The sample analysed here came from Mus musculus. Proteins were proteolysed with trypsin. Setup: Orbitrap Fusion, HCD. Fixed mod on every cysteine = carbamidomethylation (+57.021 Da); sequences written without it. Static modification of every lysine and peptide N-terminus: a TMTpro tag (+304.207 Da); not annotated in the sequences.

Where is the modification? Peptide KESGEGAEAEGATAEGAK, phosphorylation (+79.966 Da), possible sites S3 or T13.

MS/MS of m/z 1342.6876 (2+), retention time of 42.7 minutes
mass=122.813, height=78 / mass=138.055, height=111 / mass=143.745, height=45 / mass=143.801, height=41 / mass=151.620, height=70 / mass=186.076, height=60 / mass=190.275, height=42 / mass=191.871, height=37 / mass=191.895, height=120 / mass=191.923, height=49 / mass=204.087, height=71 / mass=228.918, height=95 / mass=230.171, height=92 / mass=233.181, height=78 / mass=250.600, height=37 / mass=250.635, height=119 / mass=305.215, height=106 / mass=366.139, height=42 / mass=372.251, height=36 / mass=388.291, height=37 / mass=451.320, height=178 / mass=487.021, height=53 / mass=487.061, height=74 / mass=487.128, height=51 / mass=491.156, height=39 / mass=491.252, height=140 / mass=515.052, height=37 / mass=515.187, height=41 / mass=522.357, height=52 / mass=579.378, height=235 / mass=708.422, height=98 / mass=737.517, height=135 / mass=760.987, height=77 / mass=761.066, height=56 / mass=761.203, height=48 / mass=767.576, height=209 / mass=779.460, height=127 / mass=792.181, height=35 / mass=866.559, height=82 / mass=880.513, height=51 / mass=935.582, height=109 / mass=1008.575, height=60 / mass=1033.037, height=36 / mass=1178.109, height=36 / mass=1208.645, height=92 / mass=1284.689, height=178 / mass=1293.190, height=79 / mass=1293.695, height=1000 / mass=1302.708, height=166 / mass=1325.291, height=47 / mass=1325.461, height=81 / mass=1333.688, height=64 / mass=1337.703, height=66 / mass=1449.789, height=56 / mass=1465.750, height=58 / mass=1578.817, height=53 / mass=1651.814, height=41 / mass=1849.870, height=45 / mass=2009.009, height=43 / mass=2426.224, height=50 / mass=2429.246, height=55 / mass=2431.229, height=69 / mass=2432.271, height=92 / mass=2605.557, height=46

So it is S3: KES[+79.9663]GEGAEAEGATAEGAK. The evidence from y8 at 1008.575, y10 at 1208.645 and y13 at 1465.750 fits S3 and not T13.

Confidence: 0.99
Ions assigned:
1293.695  prec-H3PO4 2+
579.378  y3
451.320  y1
737.517  b1
779.460  y5
935.582  b3-H3PO4
305.215  intact tag
708.422  y4
1208.645  y10
866.559  b2
1333.688  prec-H2O 2+
1008.575  y8
1465.750  y13
1449.789  b9-H3PO4
1578.817  b10-H3PO4
522.357  y2
880.513  y6
1849.870  y17-H3PO4
1651.814  y15